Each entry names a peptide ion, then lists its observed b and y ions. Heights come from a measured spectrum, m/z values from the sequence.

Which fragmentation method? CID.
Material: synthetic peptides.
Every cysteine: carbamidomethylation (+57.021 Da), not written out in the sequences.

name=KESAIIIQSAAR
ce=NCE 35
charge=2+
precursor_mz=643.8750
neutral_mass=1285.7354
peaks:
mz:246.156; rel:3; id:y2,
mz:258.145; rel:17; id:b2,
mz:317.193; rel:3; id:y3,
mz:345.177; rel:4; id:b3,
mz:404.225; rel:18; id:y4,
mz:416.214; rel:8; id:b4,
mz:442.266; rel:2; id:b8++,
mz:485.782; rel:1; id:b9++,
mz:515.306; rel:5; id:y10++,
mz:529.298; rel:28; id:b5,
mz:532.284; rel:28; id:y5,
mz:755.466; rel:18; id:b7,
mz:758.452; rel:100; id:y7,
mz:871.536; rel:41; id:y8,
mz:883.525; rel:9; id:b8,
mz:942.573; rel:18; id:y9,
mz:970.557; rel:3; id:b9,
mz:1029.605; rel:67; id:y10,
mz:1041.594; rel:2; id:b10,
mz:1112.631; rel:3; id:b11,
mz:1158.648; rel:50; id:y11

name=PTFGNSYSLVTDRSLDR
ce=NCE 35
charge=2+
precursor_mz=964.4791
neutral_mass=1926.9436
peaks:
mz:403.230; rel:3; id:y3,
mz:490.262; rel:12; id:y4,
mz:517.241; rel:6; id:b5,
mz:604.273; rel:6; id:b6,
mz:646.363; rel:19; id:y5,
mz:662.846; rel:3; id:y11++,
mz:706.362; rel:9; id:y12++,
mz:761.390; rel:6; id:y6,
mz:763.368; rel:6; id:b14++,
mz:791.895; rel:6; id:y14++,
mz:819.910; rel:12; id:b15++,
mz:854.368; rel:6; id:b8,
mz:862.438; rel:9; id:y7,
mz:865.429; rel:16; id:y15++,
mz:877.423; rel:9; id:b16++,
mz:915.953; rel:12; id:y16++,
mz:1066.520; rel:9; id:b10,
mz:1167.568; rel:3; id:b11,
mz:1282.595; rel:44; id:b12,
mz:1438.696; rel:6; id:b13,
mz:1753.839; rel:100; id:b16

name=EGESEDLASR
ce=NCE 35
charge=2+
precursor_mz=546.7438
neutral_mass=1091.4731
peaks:
mz:175.119; rel:8; id:y1,
mz:187.071; rel:1; id:b2,
mz:262.151; rel:75; id:y2,
mz:316.114; rel:6; id:b3,
mz:333.188; rel:99; id:y3,
mz:389.190; rel:5; id:y7++,
mz:403.146; rel:2; id:b4,
mz:446.272; rel:32; id:y4,
mz:453.712; rel:5; id:y8++,
mz:482.223; rel:2; id:y9++,
mz:532.189; rel:5; id:b5,
mz:561.299; rel:100; id:y5,
mz:647.216; rel:4; id:b6,
mz:690.342; rel:28; id:y6,
mz:760.300; rel:7; id:b7,
mz:777.374; rel:45; id:y7,
mz:831.337; rel:6; id:b8,
mz:906.416; rel:4; id:y8,
mz:918.369; rel:3; id:b9,
mz:963.438; rel:2; id:y9

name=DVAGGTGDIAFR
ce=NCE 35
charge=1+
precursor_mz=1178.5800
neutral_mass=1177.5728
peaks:
mz:393.224; rel:2; id:y3,
mz:506.309; rel:51; id:y4,
mz:621.336; rel:1; id:y5,
mz:673.279; rel:2; id:b8,
mz:678.357; rel:2; id:y6,
mz:779.405; rel:1; id:y7,
mz:836.426; rel:3; id:y8,
mz:893.448; rel:4; id:y9,
mz:964.485; rel:4; id:y10,
mz:1063.553; rel:100; id:y11

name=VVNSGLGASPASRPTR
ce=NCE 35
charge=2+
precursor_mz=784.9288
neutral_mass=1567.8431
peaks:
mz:313.187; rel:2; id:b3,
mz:373.219; rel:43; id:y3,
mz:436.241; rel:11; id:y8++,
mz:457.241; rel:7; id:b5,
mz:471.759; rel:17; id:y9++,
mz:500.270; rel:9; id:y10++,
mz:529.320; rel:2; id:y4,
mz:556.812; rel:7; id:y11++,
mz:570.325; rel:4; id:b6,
mz:585.323; rel:20; id:y12++,
mz:598.823; rel:100; id:b13++,
mz:616.353; rel:4; id:y5,
mz:627.346; rel:15; id:b7,
mz:628.839; rel:33; id:y13++,
mz:685.860; rel:26; id:y14++,
mz:697.873; rel:11; id:b15++,
mz:698.383; rel:11; id:b8,
mz:871.474; rel:11; id:y8,
mz:882.468; rel:4; id:b10,
mz:942.512; rel:9; id:y9,
mz:953.505; rel:7; id:b11,
mz:999.533; rel:15; id:y10,
mz:1040.537; rel:7; id:b12,
mz:1169.639; rel:4; id:y12,
mz:1196.638; rel:65; id:b13,
mz:1256.671; rel:7; id:y13,
mz:1370.714; rel:4; id:y14,
mz:1394.739; rel:26; id:b15